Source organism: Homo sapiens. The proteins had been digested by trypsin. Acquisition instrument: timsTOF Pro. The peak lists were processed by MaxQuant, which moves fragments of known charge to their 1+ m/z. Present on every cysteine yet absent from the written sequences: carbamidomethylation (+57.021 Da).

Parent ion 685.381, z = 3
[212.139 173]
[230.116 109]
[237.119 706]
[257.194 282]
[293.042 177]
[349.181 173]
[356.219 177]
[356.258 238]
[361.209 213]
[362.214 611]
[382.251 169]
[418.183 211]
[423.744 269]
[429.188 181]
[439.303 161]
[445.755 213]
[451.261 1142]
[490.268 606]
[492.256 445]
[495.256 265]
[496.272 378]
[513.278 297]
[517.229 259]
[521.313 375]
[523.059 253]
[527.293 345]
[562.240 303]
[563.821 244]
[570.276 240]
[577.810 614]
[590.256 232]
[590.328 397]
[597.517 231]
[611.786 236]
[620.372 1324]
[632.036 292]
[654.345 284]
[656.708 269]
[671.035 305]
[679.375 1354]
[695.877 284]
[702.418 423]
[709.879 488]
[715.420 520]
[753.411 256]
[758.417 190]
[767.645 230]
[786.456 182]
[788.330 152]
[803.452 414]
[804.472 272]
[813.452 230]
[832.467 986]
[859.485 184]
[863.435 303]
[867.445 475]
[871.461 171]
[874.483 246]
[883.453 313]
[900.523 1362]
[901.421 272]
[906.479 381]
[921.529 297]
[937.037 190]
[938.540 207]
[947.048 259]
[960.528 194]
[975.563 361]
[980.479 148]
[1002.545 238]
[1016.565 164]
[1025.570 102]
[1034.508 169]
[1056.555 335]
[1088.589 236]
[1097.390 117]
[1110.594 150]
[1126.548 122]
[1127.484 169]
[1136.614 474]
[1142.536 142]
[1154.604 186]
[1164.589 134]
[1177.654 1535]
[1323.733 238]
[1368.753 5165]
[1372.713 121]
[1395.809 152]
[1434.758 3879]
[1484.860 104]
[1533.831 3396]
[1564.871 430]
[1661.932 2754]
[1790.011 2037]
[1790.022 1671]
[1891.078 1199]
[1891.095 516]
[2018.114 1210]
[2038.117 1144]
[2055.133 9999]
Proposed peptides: no confident match
Measured neutral mass: 2053.121 Da